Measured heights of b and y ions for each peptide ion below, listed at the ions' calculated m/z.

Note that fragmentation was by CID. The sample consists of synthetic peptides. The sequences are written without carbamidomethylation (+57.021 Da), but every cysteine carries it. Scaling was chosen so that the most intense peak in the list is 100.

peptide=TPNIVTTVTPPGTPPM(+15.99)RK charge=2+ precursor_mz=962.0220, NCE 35
-----
  1776.931	1 [b17]
  1724.936	1 [y16]
  1620.830	1 [b16]
  1610.893	1 [y15]
  1497.809	13 [y14]
  1473.795	1 [b15]
  1398.741	25 [y13]
  1376.742	1 [b14]
  1297.693	20 [y12]
  1279.689	11 [b13]
  1196.646	19 [y11]
  1178.642	2 [b12]
  1121.620	1 [b11]
  1097.577	63 [y10]
  1024.567	1 [b10]
  996.530	100 [y9]
  927.515	16 [b9]
  911.498	8 [y17++]
  899.477	12 [y8]
  888.969	3 [b17++]
  862.972	13 [y16++]
  826.467	9 [b8]
  805.950	4 [y15++]
  802.424	2 [y7]
  745.403	3 [y6]
  727.398	5 [b7]
  649.350	1 [y12++]
  644.355	21 [y5]
  626.351	7 [b6]
  549.292	1 [y10++]
  547.302	2 [y4]
  525.303	12 [b5]
  450.249	1 [y3]
  426.235	8 [b4]
  313.151	2 [b3]
  303.214	1 [y2]
-----

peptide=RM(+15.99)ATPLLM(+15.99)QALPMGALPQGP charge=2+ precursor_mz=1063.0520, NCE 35
-----
  1750.923	1 [y17]
  1727.901	93 [b16]
  1649.875	10 [y16]
  1614.816	13 [b15]
  1543.779	1 [b14]
  1486.758	8 [b13]
  1439.739	3 [y14]
  1355.717	1 [b12]
  1326.654	6 [y13]
  1258.665	100 [b11]
  1179.619	4 [y12]
  1145.581	12 [b10]
  1074.543	1 [b9]
  1051.560	1 [y11]
  1005.520	26 [b19++]
  980.523	12 [y10]
  977.010	31 [b18++]
  946.485	5 [b8]
  912.980	4 [b17++]
  867.439	95 [y9]
  864.454	13 [b16++]
  799.449	10 [b7]
  772.393	2 [b14++]
  770.387	1 [y8]
  686.365	5 [b6]
  678.362	1 [b12++]
  639.346	1 [y7]
  573.294	1 [b10++]
  573.281	1 [b5]
  511.287	10 [y5]
  476.229	6 [b4]
  398.203	45 [y4]
-----

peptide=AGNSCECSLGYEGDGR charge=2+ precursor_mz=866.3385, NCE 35
-----
  1603.611	1 [y14]
  1557.558	2 [b15]
  1500.537	16 [b14]
  1489.568	5 [y13]
  1402.536	12 [y12]
  1385.510	4 [b13]
  1328.488	16 [b12]
  1242.505	22 [y11]
  1199.446	16 [b11]
  1113.463	37 [y10]
  1036.382	5 [b10]
  979.361	12 [b9]
  953.432	38 [y9]
  830.820	6 [y15++]
  802.309	27 [y14++]
  779.245	9 [b7]
  753.316	100 [y7]
  745.288	11 [y13++]
  696.295	29 [y6]
  619.214	6 [b6]
  557.235	2 [y10++]
  533.231	37 [y5]
  490.171	2 [b5]
  477.220	1 [y9++]
  404.189	23 [y4]
  347.167	4 [y3]
  330.141	1 [b4]
-----

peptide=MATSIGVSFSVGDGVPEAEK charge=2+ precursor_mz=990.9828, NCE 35
-----
  1834.853	2 [b19]
  1705.810	1 [b18]
  1634.773	6 [b17]
  1590.801	5 [y16]
  1477.717	23 [y15]
  1408.678	59 [b15]
  1321.627	46 [y13]
  1309.609	1 [b14]
  1252.588	6 [b13]
  1234.595	17 [y12]
  1137.561	2 [b12]
  1087.527	25 [y11]
  1080.539	3 [b11]
  1000.495	2 [y10]
  981.471	43 [b10]
  925.463	12 [y19++]
  901.426	51 [y9]
  894.439	10 [b9]
  889.944	4 [y18++]
  844.405	13 [y8]
  839.420	3 [y17++]
  795.904	8 [y16++]
  747.371	5 [b8]
  729.378	15 [y7]
  710.851	2 [y14++]
  672.356	2 [y6]
  661.317	4 [y13++]
  660.339	1 [b7]
  573.288	100 [y5]
  561.270	1 [b6]
  544.267	1 [y11++]
  504.249	2 [b5]
  391.165	1 [b4]
  347.193	5 [y3]
  304.133	1 [b3]
-----

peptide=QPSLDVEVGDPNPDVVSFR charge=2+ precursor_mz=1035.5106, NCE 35
-----
  1895.902	4 [b18]
  1844.902	2 [y17]
  1757.870	1 [y16]
  1748.834	1 [b17]
  1661.802	3 [b16]
  1644.786	8 [y15]
  1562.733	3 [b15]
  1529.759	11 [y14]
  1463.665	3 [b14]
  1430.691	28 [y13]
  1348.638	1 [b13]
  1301.648	40 [y12]
  1251.585	5 [b12]
  1202.580	100 [y11]
  1145.559	21 [y10]
  1137.542	1 [b11]
  1040.490	2 [b10]
  1030.532	25 [y9]
  971.481	7 [y18++]
  933.479	5 [y8]
  925.463	5 [b9]
  922.955	4 [y17++]
  879.439	2 [y16++]
  868.441	13 [b8]
  822.897	1 [y15++]
  819.436	38 [y7]
  769.373	5 [b7]
  765.383	3 [y14++]
  722.383	4 [y6]
  651.328	2 [y12++]
  640.330	5 [b6]
  607.356	52 [y5]
  573.283	1 [y10++]
  541.262	1 [b5]
  515.769	1 [y9++]
  508.288	19 [y4]
  426.235	1 [b4]
  409.219	21 [y3]
  322.187	2 [y2]
  313.151	1 [b3]
-----